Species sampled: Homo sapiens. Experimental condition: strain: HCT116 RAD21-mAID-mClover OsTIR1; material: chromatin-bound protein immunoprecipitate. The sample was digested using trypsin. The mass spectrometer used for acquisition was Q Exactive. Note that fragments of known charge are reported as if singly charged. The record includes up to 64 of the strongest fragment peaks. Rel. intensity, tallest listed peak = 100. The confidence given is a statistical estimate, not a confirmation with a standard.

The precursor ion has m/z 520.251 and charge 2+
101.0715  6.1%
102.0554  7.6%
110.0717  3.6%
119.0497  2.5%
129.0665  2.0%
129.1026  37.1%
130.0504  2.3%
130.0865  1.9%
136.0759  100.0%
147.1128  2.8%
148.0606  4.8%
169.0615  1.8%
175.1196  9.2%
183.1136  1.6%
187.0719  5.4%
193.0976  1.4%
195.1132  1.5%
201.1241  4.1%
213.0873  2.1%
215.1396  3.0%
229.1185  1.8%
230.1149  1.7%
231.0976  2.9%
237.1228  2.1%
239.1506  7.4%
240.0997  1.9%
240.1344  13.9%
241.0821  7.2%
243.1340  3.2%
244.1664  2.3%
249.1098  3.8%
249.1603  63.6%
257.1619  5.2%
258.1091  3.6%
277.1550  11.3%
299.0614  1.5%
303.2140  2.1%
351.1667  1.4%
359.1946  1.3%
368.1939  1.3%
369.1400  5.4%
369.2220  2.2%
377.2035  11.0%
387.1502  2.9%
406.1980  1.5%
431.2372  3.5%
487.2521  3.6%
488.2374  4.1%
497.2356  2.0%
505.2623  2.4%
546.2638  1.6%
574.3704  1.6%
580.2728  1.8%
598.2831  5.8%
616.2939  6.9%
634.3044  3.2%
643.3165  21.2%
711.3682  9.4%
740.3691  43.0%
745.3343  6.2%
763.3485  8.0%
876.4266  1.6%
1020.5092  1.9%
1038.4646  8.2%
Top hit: YLEEQKTE
Conf.: firm
Close rivals: none found
Chemical formula: C45H70N10O18 | Intensity explained: 56% | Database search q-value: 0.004 | Termini: one end was not made by the enzyme | Residues the ladder does not order: none
Ion assignments:
m/z 136.0759: immonium Y
m/z 249.1603: a2
m/z 277.1550: b2
m/z 377.2035: y3
m/z 763.3485: y6
m/z 102.0554: immonium E
m/z 616.2939: y5-H2O
m/z 745.3343: y6-H2O
m/z 101.0715: immonium Q
m/z 369.1400: int EEQ-H2O
m/z 257.1619: int QK
m/z 148.0606: y1
m/z 488.2374: y4-NH3
m/z 249.1098: y2
m/z 258.1091: int EQ
m/z 487.2521: y4-H2O
m/z 634.3044: y5
m/z 243.1340: int LE
m/z 215.1396: int LE-CO
m/z 231.0976: y2-H2O
m/z 387.1502: int EEQ
m/z 505.2623: y4
m/z 130.0504: y1-H2O
m/z 240.0997: int EQ-H2O
m/z 230.1149: int EQ-CO
m/z 876.4266: y7
m/z 406.1980: b3
m/z 359.1946: y3-H2O